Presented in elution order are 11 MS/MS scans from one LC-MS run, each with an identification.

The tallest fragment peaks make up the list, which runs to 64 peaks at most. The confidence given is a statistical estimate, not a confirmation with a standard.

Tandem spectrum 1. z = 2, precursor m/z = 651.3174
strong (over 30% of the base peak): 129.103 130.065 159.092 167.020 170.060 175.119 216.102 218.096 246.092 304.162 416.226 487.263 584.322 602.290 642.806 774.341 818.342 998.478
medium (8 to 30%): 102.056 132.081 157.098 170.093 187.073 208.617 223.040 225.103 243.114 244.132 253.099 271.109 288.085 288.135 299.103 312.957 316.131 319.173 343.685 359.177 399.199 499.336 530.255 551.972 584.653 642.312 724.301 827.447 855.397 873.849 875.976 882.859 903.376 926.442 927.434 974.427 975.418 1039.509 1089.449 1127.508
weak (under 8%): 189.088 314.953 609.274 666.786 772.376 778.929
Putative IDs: {"NMLAGERPEER": "very high"}
PTMs: none
Formula: C52H88N18O19S
Explained intensity: 27%
Cleavages seen: 6 of 10
Order taken from the database: N1-M2, A4-E6, P8-E9
Fragment ions: Imm-E = 102.056; y1 = 175.119; a2 = 218.096; b2 = 246.092; y2 = 304.162; y5++ = 343.685; b3 = 359.177; y6-H2O++ = 399.199; y4 = 530.255; p-H2O++ = 642.312; p-NH3++ = 642.806; b7 = 772.376; y7-NH3 = 855.397; y8-NH3 = 926.442; b9 = 998.478; y9-NH3 = 1039.509; b10 = 1127.508

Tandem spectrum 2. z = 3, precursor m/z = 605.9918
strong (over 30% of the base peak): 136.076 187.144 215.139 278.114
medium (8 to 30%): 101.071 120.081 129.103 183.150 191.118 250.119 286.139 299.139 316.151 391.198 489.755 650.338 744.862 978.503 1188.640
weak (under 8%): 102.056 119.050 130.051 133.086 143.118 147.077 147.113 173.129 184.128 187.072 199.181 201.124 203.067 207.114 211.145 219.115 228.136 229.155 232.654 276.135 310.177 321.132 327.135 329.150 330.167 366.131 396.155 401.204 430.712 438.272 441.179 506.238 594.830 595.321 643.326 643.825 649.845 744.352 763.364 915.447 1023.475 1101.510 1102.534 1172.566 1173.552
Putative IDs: {"TLDAVQPIPESAQYRK": "high"}
PTMs: none
Formula: C80H130N22O26
Explained intensity: 54%
Cleavages seen: 6 of 15
Order taken from the database: T1-L2, V5-Q6, P7-I8, P9-R15
Fragment ions: Imm-Q = 101.071; Imm-E = 102.056; y1-H2O = 129.103; Imm-Y = 136.076; y1 = 147.113; internal PI-CO = 183.150; internal DA = 187.072; a2 = 187.144; internal PI = 211.145; b2 = 215.139; internal VQ = 228.136; internal DAV = 286.139; b3 = 330.167; b4 = 401.204; internal VQPI = 438.272; y8++ = 489.755; y10++ = 594.830; y11-H2O++ = 649.845; y11-NH3++ = 650.338; y8 = 978.503; y10 = 1188.640

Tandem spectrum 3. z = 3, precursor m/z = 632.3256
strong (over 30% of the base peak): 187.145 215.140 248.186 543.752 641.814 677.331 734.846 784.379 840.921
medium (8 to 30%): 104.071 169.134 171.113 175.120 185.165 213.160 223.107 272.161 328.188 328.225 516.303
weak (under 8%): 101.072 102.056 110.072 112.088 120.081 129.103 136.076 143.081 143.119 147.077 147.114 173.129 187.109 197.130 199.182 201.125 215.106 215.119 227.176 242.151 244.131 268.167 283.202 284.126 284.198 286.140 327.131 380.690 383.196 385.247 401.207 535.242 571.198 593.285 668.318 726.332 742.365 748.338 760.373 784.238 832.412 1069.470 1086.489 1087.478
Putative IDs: {"TLIVDAPVPGGDEDGQRR": "very high"}
PTMs: none
Formula: C79H131N25O29
Explained intensity: 78%
Cleavages seen: 10 of 17
Order taken from the database: T1-L2, P9-D12, E13-D14, G15-R17
Fragment ions: Imm-Q = 101.072; Imm-E = 102.056; Imm-R-NH3 = 112.088; y1 = 175.120; internal IV-CO = 185.165; a2 = 187.145; b2-H2O = 197.130; internal LI-CO = 199.182; internal IV = 213.160; b2 = 215.140; internal LI = 227.176; internal APV = 268.167; internal DAP = 284.126; internal VDA = 286.140; internal PGGD = 327.131; internal IVD = 328.188; b3 = 328.225; y6++ = 380.690; internal VDAP = 383.196; y4 = 516.303; y10-NH3++ = 535.242; y10++ = 543.752; internal PGGDED = 571.198; y11++ = 593.285; y12++ = 641.814; y13++ = 677.331; y14-NH3++ = 726.332; y14++ = 734.846; y6-H2O = 742.365; y6 = 760.373; y15++ = 784.379; y16-NH3++ = 832.412; y16++ = 840.921; y10-NH3 = 1069.470; y10 = 1086.489

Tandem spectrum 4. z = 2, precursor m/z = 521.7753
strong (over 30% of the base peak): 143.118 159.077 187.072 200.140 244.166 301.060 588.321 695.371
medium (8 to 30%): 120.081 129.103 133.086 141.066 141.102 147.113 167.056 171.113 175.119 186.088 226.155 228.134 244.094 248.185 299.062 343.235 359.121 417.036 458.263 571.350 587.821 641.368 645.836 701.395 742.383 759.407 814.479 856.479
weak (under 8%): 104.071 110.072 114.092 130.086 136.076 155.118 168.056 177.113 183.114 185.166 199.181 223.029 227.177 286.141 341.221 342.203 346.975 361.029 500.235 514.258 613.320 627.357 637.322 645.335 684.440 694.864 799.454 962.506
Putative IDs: {"DAGDLIDVPK": "very high"}
PTMs: none
Formula: C45H75N11O17
Explained intensity: 36%
Cleavages seen: 8 of 9
Order taken from the database: D1-A2
Fragment ions: y1-H2O = 129.103; y1-NH3 = 130.086; y1 = 147.113; a2 = 159.077; b2 = 187.072; y2-H2O = 226.155; b3 = 244.094; y2 = 244.166; internal GDL = 286.141; internal DLI = 342.203; y3 = 343.235; b4 = 359.121; y4 = 458.263; y5 = 571.350; y7 = 799.454; y8 = 856.479

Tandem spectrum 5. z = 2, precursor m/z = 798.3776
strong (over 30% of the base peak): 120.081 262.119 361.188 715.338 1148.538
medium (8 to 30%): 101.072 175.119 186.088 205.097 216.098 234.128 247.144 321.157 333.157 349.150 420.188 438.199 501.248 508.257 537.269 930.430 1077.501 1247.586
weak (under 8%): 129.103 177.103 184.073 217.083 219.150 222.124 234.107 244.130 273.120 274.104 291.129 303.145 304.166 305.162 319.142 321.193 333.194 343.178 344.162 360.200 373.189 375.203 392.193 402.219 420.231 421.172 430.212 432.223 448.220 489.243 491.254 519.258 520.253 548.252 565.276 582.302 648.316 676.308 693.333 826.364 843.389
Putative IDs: {"GSGFVAFSQPEEANR": "very high"}
PTMs: none
Formula: C69H102N20O24
Explained intensity: 38%
Cleavages seen: 9 of 14
Order taken from the database: G1-F4, P10-E11, A13-N14
Fragment ions: Imm-Q = 101.072; Imm-F = 120.081; y1 = 175.119; b3-H2O = 184.073; internal GFV = 304.166; a4 = 321.157; b4 = 349.150; y3 = 360.200; internal GFVA = 375.203; b5-H2O = 430.212; b5 = 448.220; y4 = 489.243; b6-H2O = 501.248; b6 = 519.258; b7-H2O = 648.316; y6 = 715.338; y7-NH3 = 826.364; y7 = 843.389; y8 = 930.430; y9 = 1077.501; y10 = 1148.538

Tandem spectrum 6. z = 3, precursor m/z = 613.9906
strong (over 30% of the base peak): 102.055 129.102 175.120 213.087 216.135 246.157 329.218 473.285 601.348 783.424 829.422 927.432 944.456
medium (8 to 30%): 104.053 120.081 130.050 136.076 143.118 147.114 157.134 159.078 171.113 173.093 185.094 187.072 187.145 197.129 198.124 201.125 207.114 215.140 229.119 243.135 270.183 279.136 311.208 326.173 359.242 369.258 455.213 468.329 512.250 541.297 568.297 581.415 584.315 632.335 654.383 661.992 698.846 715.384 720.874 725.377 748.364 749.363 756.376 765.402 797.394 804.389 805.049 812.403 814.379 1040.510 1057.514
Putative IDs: {"SKLPDIEIDNNQNLAR": "very high"}
PTMs: none
Formula: C77H130N24O28
Explained intensity: 62%
Cleavages seen: 13 of 15
Order taken from the database: S1-K2, P4-D5
Fragment ions: Imm-E = 102.055; y1 = 175.120; internal PD-CO = 185.094; b2-H2O = 198.124; internal DI-CO = 201.125; internal PD = 213.087; internal IE-CO = 215.140; b2 = 216.135; internal DI = 229.119; internal IE = 243.135; y2 = 246.157; b3-H2O = 311.208; internal LPD = 326.173; b3 = 329.218; y3 = 359.242; internal PDIE = 455.213; y4 = 473.285; b5 = 541.297; internal PDIEI = 568.297; y5-NH3 = 584.315; y5 = 601.348; b6 = 654.383; y12-H2O++ = 698.846; y6 = 715.384; y13++ = 756.376; b7 = 783.424; y7-NH3 = 812.403; y7 = 829.422; y8-NH3 = 927.432; y8 = 944.456; y9-NH3 = 1040.510

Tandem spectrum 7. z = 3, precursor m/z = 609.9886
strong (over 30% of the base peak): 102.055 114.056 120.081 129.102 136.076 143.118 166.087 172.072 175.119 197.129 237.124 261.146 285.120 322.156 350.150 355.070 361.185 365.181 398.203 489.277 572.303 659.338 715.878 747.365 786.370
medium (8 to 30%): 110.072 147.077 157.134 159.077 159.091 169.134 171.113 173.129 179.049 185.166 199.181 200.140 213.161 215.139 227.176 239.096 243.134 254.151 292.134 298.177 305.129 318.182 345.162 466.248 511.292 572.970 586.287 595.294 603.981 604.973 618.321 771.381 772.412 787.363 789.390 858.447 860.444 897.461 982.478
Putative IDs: {"(ac)-AGNILKEEALEEKGER": "very high"}
PTMs: acetylation on the N-terminus
Formula: C77H130N22O29
Explained intensity: 35%
Cleavages seen: 12 of 15
Order taken from the database: G2-N3, G14-E15
Fragment ions: Imm-E = 102.055; b1 = 114.056; y1 = 175.119; b3 = 285.120; y3 = 361.185; y6-H2O++ = 365.181; b4 = 398.203; y8++ = 466.248; y4 = 489.277; b5 = 511.292; y15+++ = 572.303; y10-H2O++ = 586.287; y10++ = 595.294; p-H2O+++ = 603.981; y5 = 618.321; y11++ = 659.338; y12++ = 715.878; y6 = 747.365; y13++ = 772.412; y7 = 860.444; b8 = 897.461

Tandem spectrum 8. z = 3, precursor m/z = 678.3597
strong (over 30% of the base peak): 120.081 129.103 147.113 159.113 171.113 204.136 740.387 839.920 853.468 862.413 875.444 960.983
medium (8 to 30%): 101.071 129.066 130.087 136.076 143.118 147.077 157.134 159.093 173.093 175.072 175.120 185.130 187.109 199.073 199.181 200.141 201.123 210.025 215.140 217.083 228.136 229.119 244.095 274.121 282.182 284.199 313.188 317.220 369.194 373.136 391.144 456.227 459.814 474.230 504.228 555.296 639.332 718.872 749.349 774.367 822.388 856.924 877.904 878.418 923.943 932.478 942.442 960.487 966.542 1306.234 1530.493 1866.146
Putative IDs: {"LGIANQTTMLKGETEEIGK": "very high"}
PTMs: none
Formula: C86H149N23O31S
Explained intensity: 40%
Cleavages seen: 9 of 18
Order taken from the database: N5-Q6, T7-K11, G12-E16
Fragment ions: Imm-Q = 101.071; y1-H2O = 129.103; y1-NH3 = 130.087; a2 = 143.118; y1 = 147.113; y3++ = 159.113; b2 = 171.113; y2-NH3 = 187.109; y2 = 204.136; b3 = 284.199; y3 = 317.220; y13++ = 718.872; y15++ = 839.920; y8 = 862.413; y16++ = 875.444; y18++ = 960.487; y18++ 13C = 960.983

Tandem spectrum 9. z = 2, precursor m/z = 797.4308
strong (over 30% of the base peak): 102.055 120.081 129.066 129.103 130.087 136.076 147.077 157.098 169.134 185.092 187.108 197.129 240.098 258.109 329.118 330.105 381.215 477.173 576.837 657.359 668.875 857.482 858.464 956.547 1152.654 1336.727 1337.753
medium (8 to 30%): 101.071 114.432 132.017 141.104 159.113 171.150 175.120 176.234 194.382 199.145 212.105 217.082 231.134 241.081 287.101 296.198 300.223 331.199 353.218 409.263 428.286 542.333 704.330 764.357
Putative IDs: {"EQPSPVVTVDNPLAK": "very high"}
PTMs: none
Formula: C70H116N18O24
Explained intensity: 46%
Cleavages seen: 7 of 14
Order taken from the database: E1-Q2, P3-S4, P5-V6, T8-V9, P12-K15
Fragment ions: Imm-Q = 101.071; a1 = 102.055; y1-H2O = 129.103; y1-NH3 = 130.087; b2-H2O = 240.098; b2-NH3 = 241.081; b2 = 258.109; internal PVV = 296.198; internal PSPV = 381.215; y4 = 428.286; y5 = 542.333; y11++ = 576.837; y6 = 657.359; y13++ = 668.875; y8 = 857.482; y9 = 956.547; y11 = 1152.654; y13 = 1336.727

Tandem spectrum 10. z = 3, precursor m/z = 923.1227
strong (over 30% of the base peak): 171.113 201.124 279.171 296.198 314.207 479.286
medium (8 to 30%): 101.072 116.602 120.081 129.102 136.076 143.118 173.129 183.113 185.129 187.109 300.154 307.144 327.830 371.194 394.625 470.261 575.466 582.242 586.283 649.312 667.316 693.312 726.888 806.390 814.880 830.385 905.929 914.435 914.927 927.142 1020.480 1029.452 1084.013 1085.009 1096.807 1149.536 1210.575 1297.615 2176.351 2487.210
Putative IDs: {"VALDALQQTTDGTGVSPSPVHESGLC(cam)K": "high"}
PTMs: carbamidomethylation on C26
Formula: C116H191N33O43S
Explained intensity: 37%
Cleavages seen: 9 of 26
Order taken from the database: V1-A2, L3-A5, L6-T9, T10-D11, G12-V15, P17-V20, E22-L25, C26-K27
Fragment ions: Imm-Q = 101.072; y1-H2O = 129.102; a2 = 143.118; b2 = 171.113; internal ALD = 300.154; y2 = 307.144; internal ALDA = 371.194; b5 = 470.261; y12++ = 649.312; y6 = 693.312; y16++ = 806.390; y7 = 830.385; y18-NH3++ = 905.929; y18++ = 914.435; y20-NH3++ = 1020.480; y21-H2O++ = 1084.013; y22++ = 1149.536; y11 = 1210.575; y12 = 1297.615

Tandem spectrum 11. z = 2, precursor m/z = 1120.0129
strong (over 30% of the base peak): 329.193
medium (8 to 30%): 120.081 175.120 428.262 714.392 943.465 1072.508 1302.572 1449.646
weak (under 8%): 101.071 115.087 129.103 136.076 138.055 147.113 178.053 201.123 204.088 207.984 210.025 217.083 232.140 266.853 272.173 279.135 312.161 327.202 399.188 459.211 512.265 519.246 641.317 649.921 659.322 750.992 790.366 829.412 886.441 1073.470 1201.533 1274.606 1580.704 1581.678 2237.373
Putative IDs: {"SLSELEMFTEEGGDGTQVPGR": "very high"}
PTMs: none
Formula: C93H147N25O37S
Explained intensity: 76%
Cleavages seen: 14 of 20
Order taken from the database: S1-L2, S3-E6, G15-Q17
Fragment ions: Imm-Q = 101.071; Imm-F = 120.081; y1 = 175.120; b2 = 201.123; internal SE = 217.083; y2 = 232.140; y3-NH3 = 312.161; y3 = 329.193; b4-H2O = 399.188; y4 = 428.262; internal SELE = 459.211; b5-H2O = 512.265; b6-H2O = 641.317; b6 = 659.322; y7 = 714.392; b7 = 790.366; y8 = 829.412; y9 = 886.441; y10 = 943.465; y11 = 1072.508; y12 = 1201.533; y13 = 1302.572; y14 = 1449.646; y15 = 1580.704

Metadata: This sample is of Marchantia polymorpha origin. The study sets up miniTurbo-based proximity biotin labelling in the liverwort Marchantia polymorpha, using the plasma membrane SNARE proteins MpSYP12A and MpSYP13B as baits. Streptavidin pulldowns are compared with a Myc co-immunoprecipitation approach to identify candidate interactors of each SNARE. enzyme=trypsin. These are HCD spectra acquired on Q Exactive.